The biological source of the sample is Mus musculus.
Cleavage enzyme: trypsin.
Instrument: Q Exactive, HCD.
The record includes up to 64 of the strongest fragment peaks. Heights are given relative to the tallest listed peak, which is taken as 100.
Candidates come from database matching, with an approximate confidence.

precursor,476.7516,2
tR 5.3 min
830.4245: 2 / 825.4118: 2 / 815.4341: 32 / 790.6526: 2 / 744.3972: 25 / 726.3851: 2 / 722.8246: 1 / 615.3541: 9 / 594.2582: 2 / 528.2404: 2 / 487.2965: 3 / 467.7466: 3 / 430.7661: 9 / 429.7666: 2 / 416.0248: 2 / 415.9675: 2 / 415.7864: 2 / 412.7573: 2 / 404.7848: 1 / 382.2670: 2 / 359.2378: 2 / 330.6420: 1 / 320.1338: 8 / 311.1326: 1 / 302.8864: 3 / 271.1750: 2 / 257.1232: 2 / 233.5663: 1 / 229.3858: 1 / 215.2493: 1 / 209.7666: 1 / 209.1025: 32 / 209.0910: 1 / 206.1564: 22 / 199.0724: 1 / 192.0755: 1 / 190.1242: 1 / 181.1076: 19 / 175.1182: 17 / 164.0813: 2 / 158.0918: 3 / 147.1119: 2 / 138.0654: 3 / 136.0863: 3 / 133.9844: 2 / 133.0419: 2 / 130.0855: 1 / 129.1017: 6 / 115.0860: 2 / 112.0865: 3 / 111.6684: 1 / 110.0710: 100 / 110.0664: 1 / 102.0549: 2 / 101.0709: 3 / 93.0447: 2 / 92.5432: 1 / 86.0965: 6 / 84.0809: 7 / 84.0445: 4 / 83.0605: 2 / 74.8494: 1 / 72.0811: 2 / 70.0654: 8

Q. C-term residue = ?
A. The residue is arginine (R).

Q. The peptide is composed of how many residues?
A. 8 residues.

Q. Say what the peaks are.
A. immonium H = 110.0710; b2 = 209.1025; y7 = 815.4341; y6 = 744.3972; a2 = 181.1076; y1 = 175.1182; y5 = 615.3541; b3-H2O = 320.1338; immonium L/I = 86.0965; immonium E-H2O = 84.0445; immonium Q = 101.0709; immonium R-NH3 = 112.0865; y4 = 487.2965; y1-NH3 = 158.0918; precursor-H2O²⁺ = 467.7466; y2-NH3 = 271.1750; int(QQ) = 257.1232; immonium E = 102.0549; y3 = 359.2378; b5 = 594.2582; y6-H2O = 726.3851

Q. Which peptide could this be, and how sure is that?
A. HAEQQALR - 99%

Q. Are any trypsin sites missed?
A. Missed cleavages: none.

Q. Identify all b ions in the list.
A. b2 and b5.

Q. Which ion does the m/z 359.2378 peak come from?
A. The peak at m/z 359.2378 belongs to y3, i.e. the last 3 residues (ALR), charge 1+.

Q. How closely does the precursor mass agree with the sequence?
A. The mass error is 0.0 ppm, as the calculated m/z is 476.7516.